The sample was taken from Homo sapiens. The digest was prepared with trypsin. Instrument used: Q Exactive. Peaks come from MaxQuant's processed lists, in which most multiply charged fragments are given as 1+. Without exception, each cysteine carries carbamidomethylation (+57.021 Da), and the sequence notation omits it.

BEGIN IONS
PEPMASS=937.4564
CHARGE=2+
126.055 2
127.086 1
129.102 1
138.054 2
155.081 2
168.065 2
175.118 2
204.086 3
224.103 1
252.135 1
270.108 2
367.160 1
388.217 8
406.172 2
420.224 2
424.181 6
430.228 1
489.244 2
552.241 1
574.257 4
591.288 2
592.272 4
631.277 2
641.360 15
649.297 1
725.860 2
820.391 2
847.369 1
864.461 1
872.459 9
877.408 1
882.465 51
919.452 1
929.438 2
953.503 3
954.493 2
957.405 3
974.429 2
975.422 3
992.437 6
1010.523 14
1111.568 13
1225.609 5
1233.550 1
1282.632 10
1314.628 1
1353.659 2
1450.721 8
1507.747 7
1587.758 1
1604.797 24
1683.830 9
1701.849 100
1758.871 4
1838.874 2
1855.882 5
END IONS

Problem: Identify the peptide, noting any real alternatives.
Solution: DGPPGPAGNTGAPGSPGVSGPK
Certainty: 0.99

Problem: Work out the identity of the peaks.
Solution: 127.086 is int GP-CO; 129.102 is y1-H2O; 155.081 is int GP; 252.135 is int GPP; 270.108 is b3; 367.160 is b4; 388.217 is y4; 406.172 is b5-H2O; 420.224 is int PPGPA; 424.181 is b5; 574.257 is b7-H2O; 592.272 is b7; 631.277 is b8-H2O; 641.360 is y7; 649.297 is b8; 725.860 is y17++; 864.461 is y10-H2O; 882.465 is y10; 953.503 is y11; 974.429 is b12-H2O; 975.422 is b12-NH3; 992.437 is b12; 1010.523 is y12; 1111.568 is y13; 1225.609 is y14; 1233.550 is b15; 1282.632 is y15; 1353.659 is y16; 1450.721 is y17; 1507.747 is y18; 1587.758 is y19-NH3; 1604.797 is y19; 1683.830 is y20-H2O; 1701.849 is y20; 1758.871 is y21

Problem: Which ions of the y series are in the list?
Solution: y4, y7, y10, y11, y12, y13, y14, y15, y16, y17, y18, y19, y20 and y21.

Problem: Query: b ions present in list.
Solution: b3, b4, b5, b7, b8, b12 and b15.